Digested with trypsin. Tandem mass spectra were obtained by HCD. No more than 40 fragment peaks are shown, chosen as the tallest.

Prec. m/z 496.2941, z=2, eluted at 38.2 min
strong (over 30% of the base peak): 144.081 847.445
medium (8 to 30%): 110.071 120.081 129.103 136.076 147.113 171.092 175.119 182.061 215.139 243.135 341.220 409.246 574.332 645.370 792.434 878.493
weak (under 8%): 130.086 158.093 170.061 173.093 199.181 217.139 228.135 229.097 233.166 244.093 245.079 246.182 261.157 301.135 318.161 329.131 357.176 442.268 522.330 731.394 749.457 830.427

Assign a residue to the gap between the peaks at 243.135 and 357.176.
Peak-to-peak difference 114.041; matches asparagine (N), residue mass 114.043.

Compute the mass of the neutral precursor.
The value is 990.574 Da, the product of (m/z − 1.00728) and 2.

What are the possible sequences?
IENLLYVK
Certainty: 99%

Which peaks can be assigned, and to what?
y1-H2O (129.103) | a2 (215.139) | y1 (147.113) | imm(Y) (136.076) | y7 (878.493) | y3 (409.246) | b2 (243.135) | b3 (357.176) | y1-NH3 (130.086) | y6 (749.457) | y4 (522.330) | y2 (246.182)